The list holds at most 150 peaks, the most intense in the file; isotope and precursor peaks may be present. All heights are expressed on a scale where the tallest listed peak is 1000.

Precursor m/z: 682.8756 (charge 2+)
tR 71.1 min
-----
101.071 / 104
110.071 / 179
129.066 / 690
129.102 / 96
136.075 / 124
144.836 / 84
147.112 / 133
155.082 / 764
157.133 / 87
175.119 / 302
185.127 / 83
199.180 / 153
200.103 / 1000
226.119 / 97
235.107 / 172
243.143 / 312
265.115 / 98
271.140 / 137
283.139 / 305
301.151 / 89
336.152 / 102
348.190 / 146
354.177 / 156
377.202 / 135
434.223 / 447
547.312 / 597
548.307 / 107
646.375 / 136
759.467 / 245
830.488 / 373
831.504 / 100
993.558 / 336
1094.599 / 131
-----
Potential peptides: {"AGAATYALVIGTEK": "99%"}
Calculated mass: 1363.7347 Da; Intensity explained: 73%; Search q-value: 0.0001; Observed mass: 1363.737 Da; Stretches of unproven order: A1-G2, T12-E13
Fragment annotation: y1 = 147.112; y3 = 377.202; y4 = 434.223; y5 = 547.312; y6 = 646.375; y7 = 759.467; y8 = 830.488; y9 = 993.558; y10 = 1094.599; b2 = 129.066; b3 = 200.103; b4 = 271.140; y1-H2O = 129.102; b5-H2O = 354.177; a2 = 101.071; a4 = 243.143; AL-CO internal = 157.133; AL internal = 185.127; YA internal = 235.107; GAAT internal = 301.151; ATY internal = 336.152; YAL internal = 348.190; imm. Y = 136.075

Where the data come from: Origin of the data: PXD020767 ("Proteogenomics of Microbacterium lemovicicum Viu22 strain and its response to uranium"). Material from Microbacterium sp. LEw-1055 was analysed. Sample conditions: strain: Viu22. Peptides were generated by digestion with trypsin. The experiment used Q Exactive HF as its mass spectrometer.